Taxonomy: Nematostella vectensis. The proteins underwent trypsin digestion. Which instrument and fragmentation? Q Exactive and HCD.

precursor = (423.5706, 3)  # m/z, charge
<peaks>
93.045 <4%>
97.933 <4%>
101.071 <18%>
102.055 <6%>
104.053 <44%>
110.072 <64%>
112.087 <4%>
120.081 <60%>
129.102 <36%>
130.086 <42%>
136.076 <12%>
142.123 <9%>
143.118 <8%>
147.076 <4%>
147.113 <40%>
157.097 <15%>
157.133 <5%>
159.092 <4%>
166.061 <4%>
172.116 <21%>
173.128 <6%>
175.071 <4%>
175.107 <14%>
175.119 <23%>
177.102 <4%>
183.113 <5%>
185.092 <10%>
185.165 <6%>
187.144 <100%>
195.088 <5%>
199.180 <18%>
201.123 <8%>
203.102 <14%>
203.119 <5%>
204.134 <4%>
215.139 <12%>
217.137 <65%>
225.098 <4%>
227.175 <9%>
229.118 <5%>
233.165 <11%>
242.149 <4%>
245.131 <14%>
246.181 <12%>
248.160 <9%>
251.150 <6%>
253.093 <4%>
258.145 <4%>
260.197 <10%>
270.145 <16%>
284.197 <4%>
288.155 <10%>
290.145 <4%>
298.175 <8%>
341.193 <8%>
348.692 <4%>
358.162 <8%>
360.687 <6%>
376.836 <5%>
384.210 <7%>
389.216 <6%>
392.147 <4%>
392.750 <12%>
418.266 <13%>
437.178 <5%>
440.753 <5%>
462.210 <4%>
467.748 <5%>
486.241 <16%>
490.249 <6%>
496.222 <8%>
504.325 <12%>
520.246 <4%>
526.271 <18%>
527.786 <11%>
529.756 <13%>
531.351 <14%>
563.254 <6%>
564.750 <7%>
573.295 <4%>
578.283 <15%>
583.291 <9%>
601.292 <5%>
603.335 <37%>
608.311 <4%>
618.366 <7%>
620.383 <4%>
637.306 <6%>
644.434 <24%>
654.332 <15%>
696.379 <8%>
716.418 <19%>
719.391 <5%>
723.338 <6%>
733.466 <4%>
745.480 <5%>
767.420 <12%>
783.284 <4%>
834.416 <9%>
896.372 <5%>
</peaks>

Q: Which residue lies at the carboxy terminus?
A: Arginine, symbol R.

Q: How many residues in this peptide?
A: Its length is 11 residues.

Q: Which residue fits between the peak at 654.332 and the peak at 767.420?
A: That is a gap of 113.088, so it matches leucine or isoleucine (L/I) (residue mass 113.084).

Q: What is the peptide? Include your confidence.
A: TISSLLQHVDR - 0.99

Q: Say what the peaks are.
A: 175.119 is y1 +R, 290.145 is y2 +D, 389.216 is y3 +V, 526.271 is y4 +H, 654.332 is y5 +Q, 767.420 is y6 +L, 384.210 is y6²⁺, 527.786 is y9²⁺ +SSL, 215.139 is b2 +TI, 440.753 is b8²⁺, 637.306 is y5-NH3, 187.144 is a2, 270.145 is int(ISS-H2O), 288.155 is int(ISS), 101.071 is imm(Q), 110.072 is imm(H), 112.087 is imm(R-NH3)
Probably mixed in: TTLLGLTK (2+, m/z 423.77): 147.113 is y1, 203.102 is b2, 248.160 is y2, 418.266 is y4, 531.351 is y5, 644.434 is y6, 745.480 is y7